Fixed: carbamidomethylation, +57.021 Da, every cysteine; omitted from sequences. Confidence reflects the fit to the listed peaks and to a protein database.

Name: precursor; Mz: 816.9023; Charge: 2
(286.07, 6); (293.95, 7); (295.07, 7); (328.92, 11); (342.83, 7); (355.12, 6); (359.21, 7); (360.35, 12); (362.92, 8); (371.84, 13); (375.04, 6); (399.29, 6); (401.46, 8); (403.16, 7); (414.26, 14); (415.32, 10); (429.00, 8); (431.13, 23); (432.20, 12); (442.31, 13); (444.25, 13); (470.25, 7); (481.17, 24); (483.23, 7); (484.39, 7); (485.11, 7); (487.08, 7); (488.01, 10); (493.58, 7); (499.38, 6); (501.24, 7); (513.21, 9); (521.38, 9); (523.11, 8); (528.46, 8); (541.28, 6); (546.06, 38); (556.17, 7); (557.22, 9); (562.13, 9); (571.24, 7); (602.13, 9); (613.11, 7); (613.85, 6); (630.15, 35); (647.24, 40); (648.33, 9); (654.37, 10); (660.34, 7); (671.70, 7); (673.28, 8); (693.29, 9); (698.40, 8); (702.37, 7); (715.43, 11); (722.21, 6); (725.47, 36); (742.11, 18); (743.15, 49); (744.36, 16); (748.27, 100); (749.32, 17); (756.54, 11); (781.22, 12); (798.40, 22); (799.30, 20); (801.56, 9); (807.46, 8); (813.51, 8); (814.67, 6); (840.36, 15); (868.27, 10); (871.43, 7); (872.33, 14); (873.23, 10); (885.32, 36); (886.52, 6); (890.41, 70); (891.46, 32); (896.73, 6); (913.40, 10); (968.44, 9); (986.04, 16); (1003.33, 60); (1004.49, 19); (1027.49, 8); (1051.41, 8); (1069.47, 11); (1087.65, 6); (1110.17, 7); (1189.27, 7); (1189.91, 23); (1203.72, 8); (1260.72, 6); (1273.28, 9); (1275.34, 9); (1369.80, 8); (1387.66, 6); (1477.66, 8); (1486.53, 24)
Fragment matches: 360.35 is y3, 431.13 is y4, 546.06 is y5, 647.24 is y6, 748.27 is y7, 890.41 is y9, 1003.33 is y10, 1260.72 is y12, 444.25 is b5, 630.15 is b6, 743.15 is b7, 885.32 is b9, 1273.28 is b13, 1387.66 is b14, 1486.53 is b15, 872.33 is y9-18, 355.12 is b4-18, 968.44 is b10-18, 1069.47 is b11-18, 602.13 is a6, 648.33 is y6 M+1, 749.32 is y7 M+1, 873.23 is y9-18 M+1, 891.46 is y9 M+1, 1004.49 is y10 M+1
Call: GEDAAWLAATTDANVK
Chance of being right: 99%
Elemental formula: C70H109N19O26
Mass error: +6.7 ppm
Share of listed intensity explained: 48%
Cleavages seen: 11 of 15
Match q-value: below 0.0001
Source protein: 3'-5' ssDNA/RNA exonuclease TatD (tatD, P27859)
Taxon: Escherichia coli
Precursor neutral mass: 1631.790 Da
Residues the ladder does not order: G1-A4

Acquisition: This sample is of Escherichia coli origin. Sample conditions: material: cells. The digesting enzyme was trypsin. Tandem mass spectra were obtained on LTQ Orbitrap Elite by means of CID fragmentation. Expect fragment mass errors of up to 0.5 m/z.